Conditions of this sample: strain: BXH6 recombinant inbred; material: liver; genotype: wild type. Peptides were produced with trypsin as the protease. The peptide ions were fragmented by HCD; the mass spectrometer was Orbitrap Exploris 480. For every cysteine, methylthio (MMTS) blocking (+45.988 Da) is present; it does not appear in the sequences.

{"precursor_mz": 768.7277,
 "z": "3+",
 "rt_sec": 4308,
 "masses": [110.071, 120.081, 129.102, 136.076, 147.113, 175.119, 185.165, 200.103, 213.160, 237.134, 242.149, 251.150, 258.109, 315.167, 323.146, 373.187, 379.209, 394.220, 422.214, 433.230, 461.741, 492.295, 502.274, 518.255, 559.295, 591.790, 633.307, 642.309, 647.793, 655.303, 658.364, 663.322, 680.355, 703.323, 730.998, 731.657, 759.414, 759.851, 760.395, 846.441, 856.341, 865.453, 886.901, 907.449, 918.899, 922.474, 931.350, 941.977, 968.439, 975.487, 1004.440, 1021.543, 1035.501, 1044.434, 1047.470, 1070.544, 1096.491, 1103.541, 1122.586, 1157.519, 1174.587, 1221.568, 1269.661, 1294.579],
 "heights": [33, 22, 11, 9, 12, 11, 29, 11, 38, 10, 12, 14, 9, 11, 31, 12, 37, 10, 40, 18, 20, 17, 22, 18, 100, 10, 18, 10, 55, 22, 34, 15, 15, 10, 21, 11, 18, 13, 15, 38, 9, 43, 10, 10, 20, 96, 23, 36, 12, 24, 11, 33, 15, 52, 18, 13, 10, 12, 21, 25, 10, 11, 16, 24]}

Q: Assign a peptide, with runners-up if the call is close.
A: GQHVPGSPFQFTVGPLGEGGAHK
Probability correct: 0.99
Not ruled out: none in contention

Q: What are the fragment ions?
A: {"110.071": "H immonium", "120.081": "F immonium", "129.102": "y_1-H2O", "147.113": "y_1", "237.134": "internal-HV", "323.146": "b_3", "373.187": "internal-PFQ", "394.220": "y_4-H2O", "422.214": "b_4", "433.230": "y_9++", "461.741": "y_10++", "502.274": "y_11-H2O++", "518.255": "b_10++", "591.790": "b_11++", "633.307": "b_12-H2O++", "642.309": "b_12++", "663.322": "b_7", "865.453": "y_9", "907.449": "b_9", "922.474": "y_10", "941.977": "y_19++", "975.487": "b_20++", "1021.543": "y_11", "1035.501": "b_10", "1122.586": "y_12", "1269.661": "y_13"}